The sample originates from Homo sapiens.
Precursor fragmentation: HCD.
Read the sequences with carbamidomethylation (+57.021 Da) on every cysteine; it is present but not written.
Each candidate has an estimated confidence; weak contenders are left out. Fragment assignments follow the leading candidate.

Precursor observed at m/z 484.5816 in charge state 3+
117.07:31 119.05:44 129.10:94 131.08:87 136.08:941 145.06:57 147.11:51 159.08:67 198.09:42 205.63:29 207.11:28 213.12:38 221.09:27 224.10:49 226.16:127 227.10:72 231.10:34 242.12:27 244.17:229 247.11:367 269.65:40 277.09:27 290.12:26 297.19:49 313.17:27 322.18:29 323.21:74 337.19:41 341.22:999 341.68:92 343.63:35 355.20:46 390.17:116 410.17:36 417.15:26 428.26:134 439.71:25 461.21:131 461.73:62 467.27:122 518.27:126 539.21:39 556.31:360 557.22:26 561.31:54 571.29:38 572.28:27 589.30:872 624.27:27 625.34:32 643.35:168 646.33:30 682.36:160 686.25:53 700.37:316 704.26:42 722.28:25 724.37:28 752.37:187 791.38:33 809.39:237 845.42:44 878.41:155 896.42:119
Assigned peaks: y1 (147.11) | y2 (244.17) | y3 (341.22) | y4 (428.26) | y6 (556.31) | y7 (643.35) | y7(2+) (322.18) | y8 (700.37) | b2 (226.16) | b3 (355.20) | b4 (518.27) | b5 (589.30) | b6 (752.37) | b7 (809.39) | b8 (896.42) | y1-H2O (129.10) | y3-H2O (323.21) | y4-H2O(2+) (205.63) | y5-H2O (467.27) | y6-H2O(2+) (269.65) | y7-H2O (625.34) | y7-H2O(2+) (313.17) | y8-H2O (682.36) | y8-H2O(2+) (341.68) | y9-H2O (845.42) | b3-H2O (337.19) | b5-H2O (571.29) | b7-H2O (791.38) | b8-H2O (878.41) | b8-H2O(2+) (439.71) | a5 (561.31) | a6 (724.37) | int GS-CO (117.07) | int SA-CO (131.08) | int GS (145.06) | int SA (159.08) | int YG (221.09) | int GSP-H2O (224.10) | int PE (227.10) | int GSP (242.12) | int PEY (390.17) | int PEYA (461.21) | int PEYAY (624.27) | imm. Y (136.08)
Interpretation: KPEYAYGSAGSPPK
Certainty: 0.99
Alternative assignments: none found
Mods: none | Error: +9.4 ppm | Intensity explained: 86% | Bonds covered: 11 of 13 | From protein: Peptidyl-prolyl cis-trans isomerase FKBP4 (FKBP4, Q02790)